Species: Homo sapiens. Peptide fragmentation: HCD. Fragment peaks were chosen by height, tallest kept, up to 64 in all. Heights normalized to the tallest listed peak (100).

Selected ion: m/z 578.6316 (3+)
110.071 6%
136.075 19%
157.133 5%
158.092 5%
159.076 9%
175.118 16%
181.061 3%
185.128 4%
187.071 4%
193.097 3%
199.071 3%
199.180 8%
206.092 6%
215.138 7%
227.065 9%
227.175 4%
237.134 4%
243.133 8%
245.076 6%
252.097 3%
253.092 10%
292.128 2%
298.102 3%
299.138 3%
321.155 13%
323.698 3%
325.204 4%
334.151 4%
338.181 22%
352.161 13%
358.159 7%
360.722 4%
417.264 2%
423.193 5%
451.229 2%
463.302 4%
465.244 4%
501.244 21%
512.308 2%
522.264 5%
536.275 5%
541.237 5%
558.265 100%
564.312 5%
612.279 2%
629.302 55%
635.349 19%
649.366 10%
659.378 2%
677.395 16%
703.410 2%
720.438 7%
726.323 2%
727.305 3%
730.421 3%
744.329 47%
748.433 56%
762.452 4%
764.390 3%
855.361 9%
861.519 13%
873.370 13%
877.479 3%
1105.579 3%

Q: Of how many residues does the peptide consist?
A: The peptide is 15 residues long.

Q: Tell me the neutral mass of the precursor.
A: It comes to 1732.873 Da, via (m/z − 1.00728) × 3.

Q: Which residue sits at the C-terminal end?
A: Residue: arginine (R).

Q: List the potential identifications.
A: LLVHDVALEDAGYYR (almost certain, 99%)

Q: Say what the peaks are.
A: {"175.118": "y1", "338.181": "y2", "501.244": "y3", "558.265": "y4", "629.302": "y5", "744.329": "y6", "873.370": "y7", "227.175": "b2", "463.302": "b4", "677.395": "b6", "748.433": "b7", "861.519": "b8", "1105.579": "b10", "158.092": "y1-NH3", "321.155": "y2-NH3", "541.237": "y4-NH3", "612.279": "y5-NH3", "726.323": "y6-H2O", "727.305": "y6-NH3", "855.361": "y7-H2O", "730.421": "b7-H2O", "199.180": "a2", "720.438": "a7", "157.133": "int(AL-CO)", "159.076": "int(DA-CO)", "185.128": "int(AL)", "187.071": "int(DA)", "215.138": "int(LE-CO)", "227.065": "int(ED-H2O)", "237.134": "int(VH)", "243.133": "int(LE)", "245.076": "int(ED)", "253.092": "int(HD)", "292.128": "int(AGY)", "352.161": "int(VHD)", "358.159": "int(LED)", "451.229": "int(VHDV)", "465.244": "int(LVHD)", "110.071": "imm. H", "136.075": "imm. Y"}

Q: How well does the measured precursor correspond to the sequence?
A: Against the calculated m/z of 578.6334, the error is -3.1 ppm.

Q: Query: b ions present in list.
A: b2, b4, b6, b7, b8 and b10.

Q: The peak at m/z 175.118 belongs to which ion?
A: For m/z 175.118, the assignment is y1: the last residue (R), charge 1+.